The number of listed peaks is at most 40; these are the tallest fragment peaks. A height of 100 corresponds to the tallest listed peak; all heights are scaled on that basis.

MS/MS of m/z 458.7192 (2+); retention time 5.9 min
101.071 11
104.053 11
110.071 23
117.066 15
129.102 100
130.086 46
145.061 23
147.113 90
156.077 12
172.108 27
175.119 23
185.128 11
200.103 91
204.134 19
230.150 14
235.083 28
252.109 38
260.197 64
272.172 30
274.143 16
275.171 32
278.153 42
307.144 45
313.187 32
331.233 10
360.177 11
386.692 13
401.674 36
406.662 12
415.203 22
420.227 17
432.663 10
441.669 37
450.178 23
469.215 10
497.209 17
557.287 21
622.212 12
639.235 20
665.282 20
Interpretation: SGSQHIC[Carbamidomethyl]K
Confidence in the match: 99%
Calculated monoisotopic mass: 915.4233 Da
Bond coverage: 6 of 7
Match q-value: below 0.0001
Order not fixed by the main ion series: S3-Q4
Marked peaks: imm Q at 101.07 | imm H at 110.07 | a2+ at 117.07 | y1-H2O+ at 129.10 | y1-NH3+ at 130.09 | b2+ at 145.06 | y1+ at 147.11 | y2+ at 307.14 | y6++ at 386.69 | y7++ at 415.20 | y3+ at 420.23 | a5+ at 469.22 | b5+ at 497.21 | y4+ at 557.29

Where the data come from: The study covers Homo sapiens and Mus musculus. Experimental condition: material: pancreatic islets. Proteolysis: trypsin. The instrument was Q Exactive, and the fragmentation method was HCD.